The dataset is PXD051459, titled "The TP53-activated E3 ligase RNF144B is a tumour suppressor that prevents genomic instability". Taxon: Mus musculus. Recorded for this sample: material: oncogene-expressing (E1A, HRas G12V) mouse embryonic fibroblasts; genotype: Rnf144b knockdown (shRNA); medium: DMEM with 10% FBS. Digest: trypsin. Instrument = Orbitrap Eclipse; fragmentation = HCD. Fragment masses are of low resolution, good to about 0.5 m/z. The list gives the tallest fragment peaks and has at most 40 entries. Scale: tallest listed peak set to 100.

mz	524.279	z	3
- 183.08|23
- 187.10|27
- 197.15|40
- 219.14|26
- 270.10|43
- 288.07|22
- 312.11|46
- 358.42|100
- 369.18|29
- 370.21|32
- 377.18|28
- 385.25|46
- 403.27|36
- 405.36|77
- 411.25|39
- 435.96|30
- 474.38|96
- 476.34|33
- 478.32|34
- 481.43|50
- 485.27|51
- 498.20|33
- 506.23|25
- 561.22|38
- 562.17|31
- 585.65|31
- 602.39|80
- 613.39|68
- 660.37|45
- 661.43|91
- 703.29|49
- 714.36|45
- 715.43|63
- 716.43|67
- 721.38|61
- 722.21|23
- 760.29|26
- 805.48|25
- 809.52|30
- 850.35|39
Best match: VPPAIN(+0.98)QFTQALDR (prob. 80%); else VPPAINQ(+0.98)FTQALDR (prob. 15%)
These differ only in where the modification sits.
Observed mass: 1569.815 Da
Fragment annotation, taking the likeliest candidate: [(474.38, "y4"), (602.39, "y5"), (721.38, "b7"), (485.27, "b9(2+)"), (703.29, "y6"), (197.15, "b2"), (850.35, "y7"), (403.27, "y3"), (478.32, "b5"), (183.08, "b4(2+)"), (722.21, "b7+i")]